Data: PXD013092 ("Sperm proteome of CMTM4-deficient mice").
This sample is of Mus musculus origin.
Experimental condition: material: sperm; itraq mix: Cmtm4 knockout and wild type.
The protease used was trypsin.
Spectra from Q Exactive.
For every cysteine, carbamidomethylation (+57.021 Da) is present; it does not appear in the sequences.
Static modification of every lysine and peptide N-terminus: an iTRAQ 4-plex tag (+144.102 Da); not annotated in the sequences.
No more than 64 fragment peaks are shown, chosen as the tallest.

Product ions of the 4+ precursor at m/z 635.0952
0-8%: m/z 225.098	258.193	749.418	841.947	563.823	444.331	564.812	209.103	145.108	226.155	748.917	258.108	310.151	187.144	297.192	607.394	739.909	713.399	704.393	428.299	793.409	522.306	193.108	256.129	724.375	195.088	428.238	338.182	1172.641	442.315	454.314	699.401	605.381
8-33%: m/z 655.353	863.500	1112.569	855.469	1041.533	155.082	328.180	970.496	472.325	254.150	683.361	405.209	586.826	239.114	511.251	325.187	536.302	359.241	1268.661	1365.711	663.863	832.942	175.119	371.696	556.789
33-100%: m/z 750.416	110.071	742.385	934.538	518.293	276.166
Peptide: LTLYDIAHTPGVAADLSHIETR [99%]
Mods: only the fixed ones
Formula: C110[13C]3H181N30[15N]O35
Monoisotopic mass: 2536.3407 Da
Mass error: +4.3 ppm
Bond coverage: 20 of 21
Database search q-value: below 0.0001
Order not fixed by the main ion series: Y4-D5
Ions assigned:
- 110.071: H immonium
- 145.108: whole tag
- 155.082: PG internal
- 175.119: y1
- 209.103: AH internal
- 225.098: SH internal
- 239.114: HT internal
- 254.150: PGV internal
- 256.129: TPG internal
- 258.108: AAD internal
- 258.193: b1
- 276.166: y2
- 310.151: AHT internal
- 325.187: PGVA internal
- 328.180: y5 2+
- 338.182: LSH internal
- 359.241: b2
- 371.696: y6 2+
- 405.209: y3
- 428.238: y7 2+
- 444.331: a3
- 454.314: b3-H2O
- 472.325: b3
- 511.251: PGVAAD internal
- 518.293: y4
- 536.302: b8 2+
- 556.789: y10 2+
- 586.826: b9 2+
- 655.353: y5
- 663.863: b11 2+
- 683.361: y13 2+
- 704.393: b12-H2O 2+
- 713.399: b12 2+
- 724.375: y6-H2O
- 739.909: b13-H2O 2+
- 742.385: y6
- 748.917: b13 2+
- 749.418: b13 2+ M+1
- 750.416: b5
- 793.409: y15-H2O 2+
- 832.942: b15-H2O 2+
- 841.947: b15 2+
- 855.469: y7
- 863.500: b6
- 934.538: b7
- 970.496: y8
- 1041.533: y9
- 1112.569: y10
- 1172.641: b9
- 1268.661: y12
- 1365.711: y13